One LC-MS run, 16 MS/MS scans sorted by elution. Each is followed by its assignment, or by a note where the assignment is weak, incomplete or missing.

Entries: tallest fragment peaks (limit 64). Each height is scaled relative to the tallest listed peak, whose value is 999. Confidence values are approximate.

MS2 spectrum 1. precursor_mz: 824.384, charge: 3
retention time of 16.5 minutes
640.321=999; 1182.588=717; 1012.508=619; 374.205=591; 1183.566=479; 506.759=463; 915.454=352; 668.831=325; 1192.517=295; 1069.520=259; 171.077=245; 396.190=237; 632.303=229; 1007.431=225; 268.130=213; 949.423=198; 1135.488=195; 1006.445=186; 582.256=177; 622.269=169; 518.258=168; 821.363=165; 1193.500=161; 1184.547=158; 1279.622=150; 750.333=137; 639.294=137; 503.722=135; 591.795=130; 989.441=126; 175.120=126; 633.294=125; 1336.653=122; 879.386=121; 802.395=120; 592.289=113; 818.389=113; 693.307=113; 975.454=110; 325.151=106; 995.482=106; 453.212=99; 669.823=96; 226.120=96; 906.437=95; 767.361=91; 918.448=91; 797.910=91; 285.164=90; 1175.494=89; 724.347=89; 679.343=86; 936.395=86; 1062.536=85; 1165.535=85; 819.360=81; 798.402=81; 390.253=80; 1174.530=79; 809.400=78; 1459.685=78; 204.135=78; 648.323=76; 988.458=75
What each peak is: 204.135: y2, 374.205: y4, 518.258: y6, 632.303: y7, 802.395: y9, 915.454: y10, 1012.508: y11, 506.759: y11(2+), 1069.520: y12, 1182.588: y13, 591.795: y13(2+), 1279.622: y14, 640.321: y14(2+), 1336.653: y15, 668.831: y15(2+), 936.395: b10, 1007.431: b11, 1135.488: b12, 1192.517: b13, 995.482: y11-NH3, 1165.535: y13-NH3, 724.347: y16-NH3(2+), 1175.494: b13-NH3, 818.389: prec-H2O(3+), 171.077: internal-P[Oxidation]G, 268.130: internal-GPP[Oxidation], 325.151: internal-GPP[Oxidation]G, 396.190: internal-QGPP[Oxidation]
Best candidate: GEP[Oxidation]GP[Oxidation]QGH[Oxidation]AGAQGPP[Oxidation]GPP[Oxidation]GINGSP[Oxidation]GGK - low

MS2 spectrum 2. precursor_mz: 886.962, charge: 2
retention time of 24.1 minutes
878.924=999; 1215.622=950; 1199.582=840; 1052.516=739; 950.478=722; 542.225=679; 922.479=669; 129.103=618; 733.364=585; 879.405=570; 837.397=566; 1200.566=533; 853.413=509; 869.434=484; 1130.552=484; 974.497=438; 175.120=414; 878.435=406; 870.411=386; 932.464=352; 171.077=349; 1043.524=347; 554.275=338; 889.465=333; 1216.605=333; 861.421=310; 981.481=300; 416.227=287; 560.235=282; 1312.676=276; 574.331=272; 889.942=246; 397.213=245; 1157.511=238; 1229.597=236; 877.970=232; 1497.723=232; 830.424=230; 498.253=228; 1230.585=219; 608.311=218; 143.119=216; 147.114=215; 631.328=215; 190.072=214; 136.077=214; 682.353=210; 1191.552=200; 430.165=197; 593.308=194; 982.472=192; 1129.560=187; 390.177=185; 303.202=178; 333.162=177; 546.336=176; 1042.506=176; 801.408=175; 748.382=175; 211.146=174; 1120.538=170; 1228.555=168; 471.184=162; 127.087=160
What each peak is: 147.114: y1, 682.353: y6, 853.413: y8, 981.481: y9, 1052.516: y10, 1199.582: y11, 1312.676: y12, 1497.723: y14, 574.331: b5, 129.103: y1-H2O, 877.970: prec-H2O(2+), 878.435: prec-NH3(2+), 136.077: imm. Y
Best candidate: KFNALFAQGNYSE[Methyl]AAK - low / KFNALFAQGNYSEAAK[Methyl] - very low

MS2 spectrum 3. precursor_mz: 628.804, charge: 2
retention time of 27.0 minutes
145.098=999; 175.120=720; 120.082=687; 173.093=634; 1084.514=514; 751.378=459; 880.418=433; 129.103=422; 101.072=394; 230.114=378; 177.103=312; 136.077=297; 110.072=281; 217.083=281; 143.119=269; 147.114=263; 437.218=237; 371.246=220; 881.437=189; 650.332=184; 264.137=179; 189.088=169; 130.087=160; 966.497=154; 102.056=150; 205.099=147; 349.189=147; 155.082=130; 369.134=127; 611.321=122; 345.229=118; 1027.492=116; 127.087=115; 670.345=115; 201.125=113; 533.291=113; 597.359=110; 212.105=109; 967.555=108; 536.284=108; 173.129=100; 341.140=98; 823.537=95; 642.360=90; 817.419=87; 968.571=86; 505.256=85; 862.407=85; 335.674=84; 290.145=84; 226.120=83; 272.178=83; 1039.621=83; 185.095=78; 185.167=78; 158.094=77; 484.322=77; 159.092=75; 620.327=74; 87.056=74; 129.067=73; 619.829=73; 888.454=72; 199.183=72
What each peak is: 175.120: y1, 290.145: y2, 437.218: y3, 536.284: y4, 650.332: y5, 751.378: y6, 880.418: y7, 1027.492: y8, 1084.514: y9, 173.093: b2, 230.114: b3, 158.094: y1-NH3, 862.407: y7-H2O, 155.082: b2-H2O, 212.105: b3-H2O, 145.098: a2, 101.072: internal-AG-CO, 129.067: internal-AG, 177.103: internal-GF-CO, 205.099: internal-GF, 87.056: imm. N, 102.056: imm. E, 120.082: imm. F
Best candidate: TAGFETNVFDR - high
Modifications: none | Calculated mass: 1255.5833 Da | Cleavages seen: 9 of 10

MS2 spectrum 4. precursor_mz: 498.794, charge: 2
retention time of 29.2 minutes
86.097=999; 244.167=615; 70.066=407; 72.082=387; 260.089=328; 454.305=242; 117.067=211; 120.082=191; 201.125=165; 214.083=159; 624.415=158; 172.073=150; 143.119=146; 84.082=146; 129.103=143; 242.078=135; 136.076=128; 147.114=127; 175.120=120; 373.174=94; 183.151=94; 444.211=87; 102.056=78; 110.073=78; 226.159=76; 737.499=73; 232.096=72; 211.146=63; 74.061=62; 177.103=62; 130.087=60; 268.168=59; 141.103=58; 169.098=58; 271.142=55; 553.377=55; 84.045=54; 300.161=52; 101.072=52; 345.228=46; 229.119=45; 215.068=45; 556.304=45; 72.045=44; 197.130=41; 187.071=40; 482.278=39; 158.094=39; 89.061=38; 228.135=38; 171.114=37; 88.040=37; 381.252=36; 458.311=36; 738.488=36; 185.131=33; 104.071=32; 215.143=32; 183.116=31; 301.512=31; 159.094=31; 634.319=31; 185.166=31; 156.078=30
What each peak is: 147.114: y1, 244.167: y2, 454.305: y4, 553.377: y5, 624.415: y6, 737.499: y7, 260.089: b2, 373.174: b3, 444.211: b4, 129.103: y1-H2O, 130.087: y1-NH3, 226.159: y2-H2O, 242.078: b2-H2O, 117.067: a1, 232.096: a2, 143.119: internal-AV-CO, 171.114: internal-AV, 183.151: internal-PI-CO, 185.131: internal-IA, 197.130: internal-VP, 201.125: internal-DI-CO, 211.146: internal-PI, 229.119: internal-DI, 268.168: internal-AVP, 381.252: internal-IAVP, 70.066: imm. P, 72.082: imm. V, 84.082: imm. K-NH3, 86.097: imm. L/I, 88.040: imm. D
Best candidate: [Carbamidomethyl]-SDIAVPIPK - medium

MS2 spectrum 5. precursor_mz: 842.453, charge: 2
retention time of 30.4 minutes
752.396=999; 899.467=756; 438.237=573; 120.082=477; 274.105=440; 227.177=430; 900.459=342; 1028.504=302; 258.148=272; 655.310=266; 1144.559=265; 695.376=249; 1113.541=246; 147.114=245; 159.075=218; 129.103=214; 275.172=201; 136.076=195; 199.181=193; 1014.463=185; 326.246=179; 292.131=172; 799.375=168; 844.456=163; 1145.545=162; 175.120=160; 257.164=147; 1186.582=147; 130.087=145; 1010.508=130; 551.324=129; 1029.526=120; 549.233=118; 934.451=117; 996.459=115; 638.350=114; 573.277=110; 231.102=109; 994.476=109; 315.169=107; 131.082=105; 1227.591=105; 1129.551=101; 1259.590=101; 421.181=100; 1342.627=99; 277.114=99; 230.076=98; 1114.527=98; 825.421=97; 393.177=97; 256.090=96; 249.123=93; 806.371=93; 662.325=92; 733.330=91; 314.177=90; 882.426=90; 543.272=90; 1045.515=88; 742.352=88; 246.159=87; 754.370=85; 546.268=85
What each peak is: 147.114: y1, 275.172: y2, 1144.559: y9, 1259.590: y10, 227.177: b2, 326.246: b3, 129.103: y1-H2O, 130.087: y1-NH3, 257.164: y2-H2O, 258.148: y2-NH3, 900.459: y7-H2O, 199.181: a2
Best candidate: LLVVDPETDE[Carbamidomethyl]QLQK - very low / LLVVDPE[Carbamidomethyl]TDEQLQK - very low / LLVVDPETD[Carbamidomethyl]EQLQK - very low

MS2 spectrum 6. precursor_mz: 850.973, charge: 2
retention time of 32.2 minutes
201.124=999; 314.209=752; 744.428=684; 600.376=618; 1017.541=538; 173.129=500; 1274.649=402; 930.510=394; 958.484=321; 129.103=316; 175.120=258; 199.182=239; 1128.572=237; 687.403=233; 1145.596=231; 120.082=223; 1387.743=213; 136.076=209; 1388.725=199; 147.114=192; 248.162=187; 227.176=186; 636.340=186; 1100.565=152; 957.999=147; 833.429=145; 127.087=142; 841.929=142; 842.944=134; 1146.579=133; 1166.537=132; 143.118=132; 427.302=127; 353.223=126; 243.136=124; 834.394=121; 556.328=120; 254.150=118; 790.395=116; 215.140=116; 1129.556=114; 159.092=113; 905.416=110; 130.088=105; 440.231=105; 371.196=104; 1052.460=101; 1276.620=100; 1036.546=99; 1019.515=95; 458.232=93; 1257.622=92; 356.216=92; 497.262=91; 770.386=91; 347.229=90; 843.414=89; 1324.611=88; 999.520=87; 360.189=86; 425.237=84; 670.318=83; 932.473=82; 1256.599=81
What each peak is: 147.114: y1, 248.162: y2, 347.229: y3, 600.376: y5, 687.403: y6, 744.428: y7, 930.510: y8, 1017.541: y9, 1145.596: y10, 1274.649: y11, 1387.743: y12, 201.124: b2, 314.209: b3, 129.103: y1-H2O, 130.088: y1-NH3, 999.520: y9-H2O, 1128.572: y10-NH3, 1257.622: y11-NH3, 173.129: a2, 199.182: internal-II-CO, 215.140: internal-IE-CO, 227.176: internal-II, 243.136: internal-IE, 254.150: internal-PK[Formyl], 353.223: internal-PK[Formyl]V, 371.196: internal-IEQ, 159.092: imm. W
Best candidate: TVIIEQSWGSPK[Formyl]VTK - fairly high
Modifications: formylation on K12 | Calculated mass: 1699.9145 Da | Cleavages seen: 12 of 14

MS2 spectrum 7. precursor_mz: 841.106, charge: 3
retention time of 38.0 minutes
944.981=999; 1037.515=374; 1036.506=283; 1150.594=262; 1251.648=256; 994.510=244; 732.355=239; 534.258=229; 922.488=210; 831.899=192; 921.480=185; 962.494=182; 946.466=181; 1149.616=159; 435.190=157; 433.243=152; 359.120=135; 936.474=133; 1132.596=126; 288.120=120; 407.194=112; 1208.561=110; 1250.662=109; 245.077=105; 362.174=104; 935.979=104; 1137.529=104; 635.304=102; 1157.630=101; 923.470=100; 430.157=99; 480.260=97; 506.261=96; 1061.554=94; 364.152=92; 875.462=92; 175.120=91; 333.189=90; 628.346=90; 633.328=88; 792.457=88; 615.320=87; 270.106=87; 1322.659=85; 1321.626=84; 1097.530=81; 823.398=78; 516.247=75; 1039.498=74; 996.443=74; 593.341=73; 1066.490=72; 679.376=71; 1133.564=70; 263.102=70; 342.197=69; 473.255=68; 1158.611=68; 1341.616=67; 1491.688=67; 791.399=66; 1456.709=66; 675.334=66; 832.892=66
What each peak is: 433.243: y4, 635.304: y6, 732.355: y7, 944.981: y18(2+), 288.120: b3, 435.190: b4, 534.258: b5, 633.328: b6, 1321.626: y12-H2O, 935.979: y18-H2O(2+), 936.474: y18-NH3(2+), 270.106: b3-H2O, 516.247: b5-H2O, 615.320: b6-H2O, 923.470: b10-H2O, 407.194: a4, 506.261: a5, 362.174: internal-DFV, 364.152: internal-TDF
Best candidate: ATDFVVPGPGK[Methyl]VEITYTPSDGTQK - very low

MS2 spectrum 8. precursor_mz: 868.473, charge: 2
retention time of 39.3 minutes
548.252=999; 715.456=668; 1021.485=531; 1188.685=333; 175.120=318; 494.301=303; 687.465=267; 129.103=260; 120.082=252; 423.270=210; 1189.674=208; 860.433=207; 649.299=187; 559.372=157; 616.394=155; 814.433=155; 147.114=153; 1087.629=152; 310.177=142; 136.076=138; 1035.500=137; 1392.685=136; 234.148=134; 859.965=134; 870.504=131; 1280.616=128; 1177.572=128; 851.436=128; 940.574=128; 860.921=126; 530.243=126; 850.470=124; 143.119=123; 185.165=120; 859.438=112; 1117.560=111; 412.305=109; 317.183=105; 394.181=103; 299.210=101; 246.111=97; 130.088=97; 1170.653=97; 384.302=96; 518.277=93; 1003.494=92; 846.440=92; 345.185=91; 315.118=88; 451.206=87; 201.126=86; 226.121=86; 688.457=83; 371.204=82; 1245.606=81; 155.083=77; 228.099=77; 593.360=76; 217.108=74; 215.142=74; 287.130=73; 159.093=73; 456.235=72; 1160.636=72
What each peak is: 147.114: y1, 234.148: y2, 394.181: y3, 451.206: y4, 548.252: y5, 649.299: y6, 1021.485: y10, 1177.572: y12, 299.210: b3, 559.372: b5, 616.394: b6, 715.456: b7, 940.574: b10, 1087.629: b11, 1188.685: b12, 129.103: y1-H2O, 130.088: y1-NH3, 530.243: y5-H2O, 1003.494: y10-H2O, 1170.653: b12-H2O, 687.465: a7, 859.965: prec-NH3(2+), 155.083: internal-PG, 226.121: internal-PGA, 120.082: imm. F
Best candidate: K[Methyl]GVLFGVPGAFTPGC[Carbamidomethyl]SK - fairly high
Modifications: methylation on K1 and carbamidomethylation on C15 | Calculated mass: 1734.9127 Da | Cleavages seen: 11 of 16

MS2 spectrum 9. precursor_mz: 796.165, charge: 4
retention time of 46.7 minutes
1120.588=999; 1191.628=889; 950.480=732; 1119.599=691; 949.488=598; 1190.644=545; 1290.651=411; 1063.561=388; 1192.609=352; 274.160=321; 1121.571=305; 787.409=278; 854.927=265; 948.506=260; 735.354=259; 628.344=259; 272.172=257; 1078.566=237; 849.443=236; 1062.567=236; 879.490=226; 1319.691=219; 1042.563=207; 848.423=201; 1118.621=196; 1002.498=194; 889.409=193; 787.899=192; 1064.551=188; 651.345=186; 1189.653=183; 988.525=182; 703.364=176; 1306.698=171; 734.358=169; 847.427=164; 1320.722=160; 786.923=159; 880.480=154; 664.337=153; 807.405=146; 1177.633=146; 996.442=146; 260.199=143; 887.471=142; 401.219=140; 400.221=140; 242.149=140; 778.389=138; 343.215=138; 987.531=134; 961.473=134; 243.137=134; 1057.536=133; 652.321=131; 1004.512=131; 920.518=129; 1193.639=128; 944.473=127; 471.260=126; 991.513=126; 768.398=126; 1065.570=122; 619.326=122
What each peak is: 807.405: y7, 991.513: y9, 1078.566: y10, 1191.628: y11, 243.137: b5(2+), 854.927: b16(2+), 664.337: b19(3+), 703.364: y6-NH3
Best candidate: KVADALTNAVAH[Carbamidomethyl]VDDMPNALSALSDLHAHK - very low / KVADALTNAVAHVDDM[Carbamidomethyl]PNALSALSDLHAHK - very low

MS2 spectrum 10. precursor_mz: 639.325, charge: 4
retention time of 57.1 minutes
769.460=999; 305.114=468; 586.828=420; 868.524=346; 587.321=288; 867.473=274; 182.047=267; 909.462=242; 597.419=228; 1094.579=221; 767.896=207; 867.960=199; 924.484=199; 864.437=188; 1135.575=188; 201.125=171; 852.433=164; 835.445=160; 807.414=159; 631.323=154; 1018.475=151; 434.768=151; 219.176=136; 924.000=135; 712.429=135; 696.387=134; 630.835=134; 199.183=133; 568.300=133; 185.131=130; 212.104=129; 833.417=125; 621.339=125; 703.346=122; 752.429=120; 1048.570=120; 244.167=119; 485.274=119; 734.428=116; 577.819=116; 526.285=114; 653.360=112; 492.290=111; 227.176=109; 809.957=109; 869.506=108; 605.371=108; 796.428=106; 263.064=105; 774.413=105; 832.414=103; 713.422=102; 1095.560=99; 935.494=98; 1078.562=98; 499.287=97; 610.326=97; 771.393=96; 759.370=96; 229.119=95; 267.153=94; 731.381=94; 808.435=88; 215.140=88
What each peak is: 492.290: y4, 605.371: y5, 734.428: y6, 1135.575: y9, 568.300: y9(2+), 752.429: y12(2+), 809.957: y13(2+), 867.473: y14(2+), 924.000: y15(2+), 263.064: b2, 630.835: y10-NH3(2+)
Best candidate: DM[Oxidation]TSEQLDDILK[Methyl]YHTEIVFAR - very low

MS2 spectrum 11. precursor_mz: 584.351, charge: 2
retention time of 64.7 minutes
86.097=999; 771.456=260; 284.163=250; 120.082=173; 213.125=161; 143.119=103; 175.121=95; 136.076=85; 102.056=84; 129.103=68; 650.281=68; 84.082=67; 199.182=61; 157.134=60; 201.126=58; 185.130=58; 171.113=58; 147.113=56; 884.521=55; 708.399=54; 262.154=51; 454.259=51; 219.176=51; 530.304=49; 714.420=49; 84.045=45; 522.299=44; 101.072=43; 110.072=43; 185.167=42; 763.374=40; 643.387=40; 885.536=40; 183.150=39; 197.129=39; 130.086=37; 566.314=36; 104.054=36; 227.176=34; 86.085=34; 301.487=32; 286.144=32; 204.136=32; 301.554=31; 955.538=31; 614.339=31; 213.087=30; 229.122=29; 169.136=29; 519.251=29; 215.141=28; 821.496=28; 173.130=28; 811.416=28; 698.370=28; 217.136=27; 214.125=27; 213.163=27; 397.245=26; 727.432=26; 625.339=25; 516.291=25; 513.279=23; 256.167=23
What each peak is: 175.121: y1, 530.304: y4, 643.387: y5, 714.420: y6, 771.456: y7, 884.521: y8, 213.125: b2, 284.163: b3, 397.245: b4, 454.259: b5, 513.279: y4-NH3, 185.130: a2, 256.167: a3, 143.119: internal-LG-CO, 171.113: internal-LG, 84.045: imm. Q-NH3, 86.097: imm. L/I, 101.072: imm. Q
Best candidate: [Formyl]-ALALGALQNIR - fairly high
Modifications: formylation on the N-terminus | Calculated mass: 1166.6772 Da | Cleavages seen: 7 of 10

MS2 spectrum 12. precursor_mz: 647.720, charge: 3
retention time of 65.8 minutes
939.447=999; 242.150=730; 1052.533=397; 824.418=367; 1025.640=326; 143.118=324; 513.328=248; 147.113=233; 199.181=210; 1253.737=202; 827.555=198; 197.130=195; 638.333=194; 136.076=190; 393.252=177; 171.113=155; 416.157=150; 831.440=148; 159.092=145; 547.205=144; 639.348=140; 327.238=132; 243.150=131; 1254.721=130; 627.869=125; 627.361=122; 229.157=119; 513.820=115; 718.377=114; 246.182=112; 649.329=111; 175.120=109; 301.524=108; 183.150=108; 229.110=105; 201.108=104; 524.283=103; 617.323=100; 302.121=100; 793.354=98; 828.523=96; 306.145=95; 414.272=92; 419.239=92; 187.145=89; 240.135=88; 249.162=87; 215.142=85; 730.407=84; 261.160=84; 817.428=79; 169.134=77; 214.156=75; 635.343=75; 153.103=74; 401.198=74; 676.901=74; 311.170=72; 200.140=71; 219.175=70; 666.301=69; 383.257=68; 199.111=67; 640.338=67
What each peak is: 147.113: y1, 414.272: y8(2+), 1025.640: y10, 513.328: y10(2+), 1253.737: y12, 627.361: y12(2+), 676.901: y13(2+), 171.113: b2, 153.103: b2-H2O, 240.135: b3-H2O, 311.170: b4-H2O, 143.118: a2, 306.145: internal-SAF
Best candidate: GISAFLVPMPTPGLTLGK[Methyl]K - very low

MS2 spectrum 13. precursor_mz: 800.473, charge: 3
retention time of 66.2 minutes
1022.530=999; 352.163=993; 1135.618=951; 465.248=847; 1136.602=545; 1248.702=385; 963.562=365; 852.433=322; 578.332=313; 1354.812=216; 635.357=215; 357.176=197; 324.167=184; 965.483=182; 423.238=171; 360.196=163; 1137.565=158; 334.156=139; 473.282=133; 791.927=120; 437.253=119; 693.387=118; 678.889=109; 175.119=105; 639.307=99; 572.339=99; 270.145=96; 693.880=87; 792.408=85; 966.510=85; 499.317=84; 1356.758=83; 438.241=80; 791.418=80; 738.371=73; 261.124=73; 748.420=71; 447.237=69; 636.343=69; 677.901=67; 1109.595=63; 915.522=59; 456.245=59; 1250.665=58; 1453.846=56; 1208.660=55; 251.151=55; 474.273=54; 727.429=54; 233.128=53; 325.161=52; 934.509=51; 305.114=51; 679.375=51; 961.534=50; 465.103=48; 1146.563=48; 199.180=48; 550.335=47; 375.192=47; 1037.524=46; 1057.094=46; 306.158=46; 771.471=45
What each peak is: 915.522: y8, 1354.812: y12, 677.901: y12(2+), 1453.846: y13, 727.429: y13(2+), 375.192: b4, 771.471: b15(2+), 963.562: b18(2+), 270.145: b3-H2O, 357.176: b4-H2O, 456.245: b5-H2O
Best candidate: SSLSVPYVIVPLKTGLQE[Methyl]VEVK - very low / SSLSVPYVIVPLKTGLQEVE[Methyl]VK - very low

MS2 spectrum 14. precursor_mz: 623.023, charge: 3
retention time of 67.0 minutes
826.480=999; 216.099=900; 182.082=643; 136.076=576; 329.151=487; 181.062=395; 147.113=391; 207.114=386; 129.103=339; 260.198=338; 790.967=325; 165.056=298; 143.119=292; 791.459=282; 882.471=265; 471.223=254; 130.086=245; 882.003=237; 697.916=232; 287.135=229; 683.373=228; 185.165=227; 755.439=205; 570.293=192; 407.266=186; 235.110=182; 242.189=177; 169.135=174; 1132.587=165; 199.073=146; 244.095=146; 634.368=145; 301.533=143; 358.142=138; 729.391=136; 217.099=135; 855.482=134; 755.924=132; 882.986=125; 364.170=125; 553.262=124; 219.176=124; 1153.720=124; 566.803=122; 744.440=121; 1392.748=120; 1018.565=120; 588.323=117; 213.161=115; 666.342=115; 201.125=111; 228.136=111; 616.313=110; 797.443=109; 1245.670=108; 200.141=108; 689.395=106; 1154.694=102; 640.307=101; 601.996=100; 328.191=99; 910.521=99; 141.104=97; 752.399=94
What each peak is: 147.113: y1, 260.198: y2, 407.266: y3, 797.443: y6, 1153.720: y9, 697.916: y11(2+), 755.439: y12(2+), 790.967: y13(2+), 826.480: y14(2+), 216.099: b2, 287.135: b3, 129.103: y1-H2O, 130.086: y1-NH3, 242.189: y2-H2O, 882.003: y15-NH3(2+), 199.073: b2-NH3, 136.076: imm. Y
Best candidate: SQAADQITK[Methyl]LYNLFLK - medium

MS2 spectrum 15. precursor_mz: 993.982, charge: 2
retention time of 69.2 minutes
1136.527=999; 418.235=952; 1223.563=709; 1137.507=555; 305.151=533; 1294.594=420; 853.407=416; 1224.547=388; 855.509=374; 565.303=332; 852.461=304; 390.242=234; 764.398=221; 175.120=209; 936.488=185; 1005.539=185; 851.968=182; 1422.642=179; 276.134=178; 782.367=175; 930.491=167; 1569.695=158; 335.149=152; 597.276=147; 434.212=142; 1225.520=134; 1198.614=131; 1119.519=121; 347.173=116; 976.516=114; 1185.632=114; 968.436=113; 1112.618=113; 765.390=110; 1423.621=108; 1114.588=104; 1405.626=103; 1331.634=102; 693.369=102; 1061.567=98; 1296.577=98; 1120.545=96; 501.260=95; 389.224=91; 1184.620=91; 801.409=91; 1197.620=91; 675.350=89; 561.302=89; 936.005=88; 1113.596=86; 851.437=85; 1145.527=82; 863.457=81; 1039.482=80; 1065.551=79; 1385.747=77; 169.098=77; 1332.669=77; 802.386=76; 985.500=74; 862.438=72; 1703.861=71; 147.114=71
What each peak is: 175.120: y1, 335.149: y2, 434.212: y3, 597.276: y4, 782.367: y6, 853.407: y7, 968.436: y8, 1039.482: y9, 1136.527: y10, 1223.563: y11, 1294.594: y12, 1422.642: y13, 1569.695: y14, 305.151: b2, 418.235: b3, 565.303: b4, 693.369: b5, 764.398: b6, 851.437: b7, 1405.626: y13-NH3, 675.350: b5-H2O, 930.491: b8-H2O, 390.242: a3, 169.098: internal-PA, 276.134: internal-FQ, 347.173: internal-FQA, 389.224: internal-IFQ
Best candidate: [Formyl]-LYIFQASPADAGQYVC[Carbamidomethyl]R - fairly high
Modifications: formylation on the N-terminus and carbamidomethylation on C16 | Calculated mass: 1985.9305 Da | Cleavages seen: 14 of 16

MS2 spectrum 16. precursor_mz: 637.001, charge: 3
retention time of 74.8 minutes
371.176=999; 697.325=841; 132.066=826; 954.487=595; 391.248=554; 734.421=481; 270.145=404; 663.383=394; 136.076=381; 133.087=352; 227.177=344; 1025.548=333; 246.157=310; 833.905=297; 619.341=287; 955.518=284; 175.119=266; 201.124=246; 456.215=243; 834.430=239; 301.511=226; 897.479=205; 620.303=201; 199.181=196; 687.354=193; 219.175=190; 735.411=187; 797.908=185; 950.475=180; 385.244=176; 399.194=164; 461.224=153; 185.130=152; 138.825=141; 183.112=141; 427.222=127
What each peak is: 175.119: y1, 663.383: y5, 734.421: y6, 897.479: y7, 954.487: y8, 1025.548: y9, 270.145: b2, 399.194: b3, 456.215: b4, 136.076: imm. Y
Best candidate: [Formyl]-IQEGVESLAGYADIFLR - fairly high
Modifications: formylation on the N-terminus | Calculated mass: 1907.9629 Da | Cleavages seen: 9 of 16

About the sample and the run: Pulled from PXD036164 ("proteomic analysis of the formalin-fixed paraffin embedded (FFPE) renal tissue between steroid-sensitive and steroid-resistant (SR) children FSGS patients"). Taxon: Homo sapiens. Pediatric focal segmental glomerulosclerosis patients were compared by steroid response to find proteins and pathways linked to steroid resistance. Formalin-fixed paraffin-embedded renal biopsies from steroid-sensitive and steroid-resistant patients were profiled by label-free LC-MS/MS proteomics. The sample: material: kidney biopsy, formalin-fixed paraffin-embedded; clinical group: focal segmental glomerulosclerosis (children). The digesting enzyme was trypsin. Instrument and fragmentation method: Q Exactive HF, HCD.